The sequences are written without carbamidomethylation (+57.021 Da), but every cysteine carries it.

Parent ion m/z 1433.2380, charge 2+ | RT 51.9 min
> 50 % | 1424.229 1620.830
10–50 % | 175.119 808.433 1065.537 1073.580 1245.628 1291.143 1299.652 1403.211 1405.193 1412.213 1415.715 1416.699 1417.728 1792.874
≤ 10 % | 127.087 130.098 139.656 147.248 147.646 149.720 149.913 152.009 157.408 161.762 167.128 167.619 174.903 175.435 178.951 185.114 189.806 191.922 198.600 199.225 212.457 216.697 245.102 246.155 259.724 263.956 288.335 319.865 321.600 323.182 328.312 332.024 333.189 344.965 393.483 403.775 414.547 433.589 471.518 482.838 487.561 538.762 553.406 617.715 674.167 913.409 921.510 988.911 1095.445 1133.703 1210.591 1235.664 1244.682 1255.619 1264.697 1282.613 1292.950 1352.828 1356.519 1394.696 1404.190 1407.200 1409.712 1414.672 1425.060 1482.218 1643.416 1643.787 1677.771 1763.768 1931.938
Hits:
#1 GPLPLSSQHRGDADQASNILASFGLSAR, 0.90
Formula: C122H197N39O41; Calculated mass: 2864.4529 Da; Precursor mass error: +3.0 ppm; Intensity explained: 47%; Protein: Matrin-3 (MATR3, P43243); Residues: 93-120; Species: Homo sapiens
Fragment ions: 127.087 (a2); 175.119 (y1); 246.155 (y2); 333.189 (y3); 808.433 (y8); 921.510 (y9); 1073.580 (b10); 1210.591 (b24^2); 1235.664 (y12); 1245.628 (b12); 1291.143 (y25-NH3^2); 1299.652 (y25^2); 1414.672 (b14-NH3); 1417.728 (y14-NH3); 1424.229 (precursor-H2O^2); 1620.830 (y16); 1792.874 (y18); 1931.938 (y19-NH3)

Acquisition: Material from Homo sapiens was analysed. Conditions of this sample: clinical group: histologically normal; time: fetal; material: testis; extract: basic reversed-phase peptide fractionation; method: basic reversed-phase fractionation, LTQ Orbitrap Elite; fraction: 02. Digestion: trypsin. Fragmentation: HCD.